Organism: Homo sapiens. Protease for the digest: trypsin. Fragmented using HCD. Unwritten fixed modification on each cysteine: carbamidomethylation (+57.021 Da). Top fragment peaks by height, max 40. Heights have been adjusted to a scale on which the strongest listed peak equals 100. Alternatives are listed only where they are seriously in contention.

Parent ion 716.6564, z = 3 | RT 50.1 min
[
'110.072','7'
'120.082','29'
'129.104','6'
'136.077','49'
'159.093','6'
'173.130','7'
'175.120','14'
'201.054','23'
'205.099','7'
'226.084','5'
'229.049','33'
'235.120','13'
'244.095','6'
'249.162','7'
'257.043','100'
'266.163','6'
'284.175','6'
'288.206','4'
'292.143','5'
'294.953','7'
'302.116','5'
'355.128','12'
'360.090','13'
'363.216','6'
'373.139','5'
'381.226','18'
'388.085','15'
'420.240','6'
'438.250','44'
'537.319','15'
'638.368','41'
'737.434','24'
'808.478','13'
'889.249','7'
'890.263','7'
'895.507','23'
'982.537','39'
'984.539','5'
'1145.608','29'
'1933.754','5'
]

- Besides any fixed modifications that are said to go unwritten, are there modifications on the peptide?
  No, nothing to report.

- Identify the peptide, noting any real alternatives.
  PCMEENELYSSAVTVGPHK [high]

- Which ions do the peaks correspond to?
  immonium H = 110.072 | y1-H2O = 129.104 | immonium Y = 136.077 | internal EN-H2O = 226.084 | internal PH = 235.120 | internal EN = 244.095 | y2-H2O = 266.163 | y2 = 284.175 | internal GPH = 292.143 | internal EEN-H2O = 355.128 | y3-H2O = 363.216 | internal EEN = 373.139 | y3 = 381.226 | y4-H2O = 420.240 | y4 = 438.250 | y5 = 537.319 | y6 = 638.368 | y7 = 737.434 | y8 = 808.478 | y9 = 895.507 | y10 = 982.537 | y11 = 1145.608

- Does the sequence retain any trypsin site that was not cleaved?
  None.

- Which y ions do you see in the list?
  y2, y3, y4, y5, y6, y7, y8, y9, y10 and y11.

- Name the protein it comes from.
  Docking protein 2 (DOK2, O60496), residues 131 to 149.